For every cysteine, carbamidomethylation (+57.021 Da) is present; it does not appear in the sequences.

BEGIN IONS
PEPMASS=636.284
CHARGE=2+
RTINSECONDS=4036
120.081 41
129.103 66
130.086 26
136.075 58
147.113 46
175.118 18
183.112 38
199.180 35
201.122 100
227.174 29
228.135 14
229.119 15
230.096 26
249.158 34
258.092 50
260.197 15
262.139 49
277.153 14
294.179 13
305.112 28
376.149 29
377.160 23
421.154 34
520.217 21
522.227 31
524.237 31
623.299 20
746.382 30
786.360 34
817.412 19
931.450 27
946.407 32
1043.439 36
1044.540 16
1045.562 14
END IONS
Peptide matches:
1) EVPCYVFDDK (confidence 99%)
Elemental formula: C57H82N12O19S
Theoretical neutral mass: 1270.5540 Da
Bonds covered: 8 of 9
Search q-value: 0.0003
Protein match: Cation-independent mannose-6-phosphate receptor (Igf2r, G3V824)
Position in protein: 164-173
Organism: Rattus norvegicus
Assignments:
120.081,Imm-F
129.103,y1-H2O
130.086,y1-NH3
136.075,Imm-Y
147.113,y1
201.122,a2
229.119,b2
230.096,PC-CO internal
258.092,PC internal
262.139,y2
377.160,y3
421.154,PCY internal
520.217,VPCY internal
522.227,y8²⁺
524.237,y4
623.299,y5
786.360,y6
946.407,y7
1043.439,y8

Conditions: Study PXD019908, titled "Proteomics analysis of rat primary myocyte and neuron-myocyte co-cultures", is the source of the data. Sample organism: Rattus norvegicus. Sample details: material: neonatal cardiomyocyte and sympathetic neuron co-culture cells; treatment: co-culture with sympathetic stellate neurons. Digestion: trypsin. The measurements were made on Q Exactive.